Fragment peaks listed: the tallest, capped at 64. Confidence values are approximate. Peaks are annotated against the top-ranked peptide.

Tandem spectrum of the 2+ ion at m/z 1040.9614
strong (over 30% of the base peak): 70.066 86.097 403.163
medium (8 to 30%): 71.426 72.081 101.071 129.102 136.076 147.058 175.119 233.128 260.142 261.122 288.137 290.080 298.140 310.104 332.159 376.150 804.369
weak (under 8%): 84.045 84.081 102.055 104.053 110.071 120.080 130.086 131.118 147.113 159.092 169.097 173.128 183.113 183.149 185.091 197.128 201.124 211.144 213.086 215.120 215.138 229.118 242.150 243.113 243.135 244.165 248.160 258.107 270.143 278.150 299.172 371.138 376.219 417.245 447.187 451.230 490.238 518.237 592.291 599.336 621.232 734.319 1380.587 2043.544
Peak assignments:
y1	147.113
y2	248.160
y3	376.219
y5	592.291
y7	804.369
b2	288.137
b3	403.163
b6	734.319
y1-H2O	129.102
y1-NH3	130.086
a2	260.142
internal DP-CO	185.091
internal DP	213.086
internal LE-CO	215.138
internal PY-CO	233.128
internal LE	243.135
internal EQ	258.107
internal PY	261.122
internal C[Propionamide]D	290.080
internal PYA	332.159
internal DPY	376.150
internal DPYA	447.187
internal PYAW	518.237
P immonium	70.066
E-H2O immonium	84.045
K-NH3 immonium	84.081
L/I immonium	86.097
Q immonium	101.071
E immonium	102.055
Y immonium	136.076
W immonium	159.092
First choice: IC[Propionamide]DPYAWLEDPDSEQTK
Chance of being right: 0.99
Mods: propionamide on C2
Molecular formula: C91H133N21O33S
Share of listed intensity explained: 70%
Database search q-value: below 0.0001
Residues the ladder does not order: I1-C2, P4-A6, W7-D10, P11-D12, S13-E14

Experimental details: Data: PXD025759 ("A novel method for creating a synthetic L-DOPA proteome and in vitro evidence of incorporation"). The biological material was derived from Homo sapiens. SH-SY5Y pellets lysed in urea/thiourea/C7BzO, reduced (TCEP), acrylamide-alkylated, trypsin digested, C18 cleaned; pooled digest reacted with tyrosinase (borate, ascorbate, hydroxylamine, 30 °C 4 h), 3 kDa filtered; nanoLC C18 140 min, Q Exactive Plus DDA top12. The proteins underwent trypsin digestion.